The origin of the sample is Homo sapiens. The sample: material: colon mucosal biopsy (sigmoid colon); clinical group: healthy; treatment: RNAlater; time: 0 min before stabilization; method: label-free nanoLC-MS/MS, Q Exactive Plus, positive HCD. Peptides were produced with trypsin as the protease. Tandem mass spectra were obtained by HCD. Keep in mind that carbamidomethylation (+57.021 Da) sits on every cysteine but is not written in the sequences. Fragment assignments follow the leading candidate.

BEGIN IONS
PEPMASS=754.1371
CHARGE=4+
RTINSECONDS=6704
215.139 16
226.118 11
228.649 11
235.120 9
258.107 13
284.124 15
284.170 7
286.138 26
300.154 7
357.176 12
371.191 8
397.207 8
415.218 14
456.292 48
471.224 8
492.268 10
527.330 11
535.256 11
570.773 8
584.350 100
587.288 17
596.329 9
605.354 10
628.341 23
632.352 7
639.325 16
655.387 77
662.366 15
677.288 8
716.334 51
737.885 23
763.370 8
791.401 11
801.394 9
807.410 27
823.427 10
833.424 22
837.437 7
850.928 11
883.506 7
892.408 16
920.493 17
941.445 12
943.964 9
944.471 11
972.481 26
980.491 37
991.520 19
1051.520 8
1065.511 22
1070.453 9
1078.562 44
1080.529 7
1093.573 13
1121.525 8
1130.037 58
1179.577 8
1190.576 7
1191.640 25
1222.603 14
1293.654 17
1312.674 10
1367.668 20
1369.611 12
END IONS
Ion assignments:
456.292 y4
228.649 y4^2
527.330 y5
584.350 y6
655.387 y7
883.506 y9
1312.674 y12
823.427 y15^2
587.288 b5
716.334 b6
941.445 b8
471.224 b8^2
535.256 b9^2
570.773 b10^2
1367.668 b12
801.394 b14^2
850.928 b15^2
943.964 b16^2
972.481 b17^2
1065.511 b18^2
1130.037 b19^2
1179.577 b20^2
1121.525 b19-NH3^2
226.118 int PQ
235.120 int PH
284.124 int APD
300.154 int EVA
357.176 int EVAG
763.370 int PHVWGW
944.471 b16^2 isotope
Sequence: FRAPDEPQQAQVPHVWGWEVAGAPALR picked at isotope +1
Estimated confidence: high, 90%
Mods: none
Formula: C138H202N40O37
Theoretical neutral mass: 3011.5155 Da
Intensity explained: 54%
Bond coverage: 16 of 26
From protein: Mitotic interactor and substrate of PLK1 (MISP, Q8IVT2)
Residues: 511-537
Taxon: Homo sapiens
Observed mass: 3012.519 Da (M+1 peak)
Order not shown by the fragments: F1-D5, P7-Q8, Q11-V12, P13-H14, P24-R27